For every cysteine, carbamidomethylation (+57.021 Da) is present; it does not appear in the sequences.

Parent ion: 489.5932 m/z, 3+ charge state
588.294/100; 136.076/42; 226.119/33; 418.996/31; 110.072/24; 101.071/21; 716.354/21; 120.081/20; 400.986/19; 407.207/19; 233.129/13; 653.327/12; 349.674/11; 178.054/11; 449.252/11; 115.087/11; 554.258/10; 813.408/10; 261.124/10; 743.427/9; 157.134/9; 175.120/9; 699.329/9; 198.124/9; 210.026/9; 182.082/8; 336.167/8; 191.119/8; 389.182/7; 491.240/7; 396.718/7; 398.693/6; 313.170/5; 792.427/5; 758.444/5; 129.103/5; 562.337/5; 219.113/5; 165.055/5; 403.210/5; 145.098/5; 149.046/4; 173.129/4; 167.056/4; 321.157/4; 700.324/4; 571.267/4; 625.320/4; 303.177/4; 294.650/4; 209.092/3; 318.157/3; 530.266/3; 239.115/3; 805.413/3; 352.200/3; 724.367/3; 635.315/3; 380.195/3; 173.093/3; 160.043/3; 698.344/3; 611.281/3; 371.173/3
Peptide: ITHSDVAPTHILY, medium, 80%
Assigned peaks:
136.076: imm(Y)
110.072: imm(H)
653.327: b6
554.258: b5
182.082: y1
530.266: b10 2+
352.200: b3
724.367: b7
635.315: b6-H2O

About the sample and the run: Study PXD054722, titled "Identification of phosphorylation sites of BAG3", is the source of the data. Biological source: Homo sapiens. Conditions of this sample: strain: HEK293; material: cells; genotype: BAG3-FLAG + empty Myc vector; extract: anti-FLAG immunoprecipitate, BAG3 gel band, trypsin digest. The sample was digested using trypsin. The measurements used Q Exactive as the mass spectrometer and HCD for fragmentation.